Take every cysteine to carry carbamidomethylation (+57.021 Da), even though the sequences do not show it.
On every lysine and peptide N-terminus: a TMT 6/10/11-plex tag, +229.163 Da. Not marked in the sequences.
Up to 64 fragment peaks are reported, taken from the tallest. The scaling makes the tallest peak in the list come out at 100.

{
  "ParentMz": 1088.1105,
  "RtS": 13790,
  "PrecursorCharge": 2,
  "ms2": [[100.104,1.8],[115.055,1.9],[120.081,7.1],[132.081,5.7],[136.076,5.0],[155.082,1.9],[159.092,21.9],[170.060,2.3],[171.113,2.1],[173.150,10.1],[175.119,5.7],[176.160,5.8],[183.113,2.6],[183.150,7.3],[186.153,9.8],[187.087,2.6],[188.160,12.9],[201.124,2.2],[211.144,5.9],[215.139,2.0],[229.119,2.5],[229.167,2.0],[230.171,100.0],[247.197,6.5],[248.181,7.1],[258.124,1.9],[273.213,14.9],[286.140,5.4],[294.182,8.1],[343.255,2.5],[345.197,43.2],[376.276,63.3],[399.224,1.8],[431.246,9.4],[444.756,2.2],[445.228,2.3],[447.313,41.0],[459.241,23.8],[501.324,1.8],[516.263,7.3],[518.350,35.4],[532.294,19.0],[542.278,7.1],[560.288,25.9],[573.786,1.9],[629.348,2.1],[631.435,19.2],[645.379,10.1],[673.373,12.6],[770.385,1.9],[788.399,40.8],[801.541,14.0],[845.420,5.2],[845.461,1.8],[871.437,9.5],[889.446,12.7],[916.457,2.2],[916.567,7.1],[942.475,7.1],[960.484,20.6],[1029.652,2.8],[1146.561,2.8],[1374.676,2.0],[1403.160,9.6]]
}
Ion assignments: y1 = 376.276; y2 = 447.313; y3 = 518.350; y4 = 631.435; y6 = 801.541; y7 = 916.567; y8 = 1029.652; b1 = 345.197; b2 = 459.241; b3 = 560.288; b4 = 673.373; b5 = 788.399; b6 = 889.446; b7 = 960.484; b8 = 1146.561; b10 = 1374.676; y3-NH3 = 501.324; b3-H2O = 542.278; b5-H2O = 770.385; b6-H2O = 871.437; b7-H2O = 942.475; a2 = 431.246; a3 = 532.294; a4 = 645.379; int. GL = 171.113; int. LD-CO = 201.124; int. TL = 215.139; int. LD = 229.119; int. AW = 258.124; int. LDG = 286.140; int. LDGL = 399.224; W immonium = 159.092; tag ion = 230.171
Best candidate: DNTLDTAWLDGLIAAK
Probability: 0.99
Formula: C92[13C]8H161N21[15N]2O30
Share of listed intensity explained: 78%
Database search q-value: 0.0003

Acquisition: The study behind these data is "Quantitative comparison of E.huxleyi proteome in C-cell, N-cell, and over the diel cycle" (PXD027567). The sample is from Emiliania huxleyi. Cells sonicated in SDS buffer, FASP/on-filter tryptic digest, TMT labelling, C18 desalting; nanoLC (EASY-nLC 1000, C18, 4 h gradient) on Q Exactive HF. Proteins were proteolysed with trypsin. MS/MS on Q Exactive HF, fragmentation by HCD.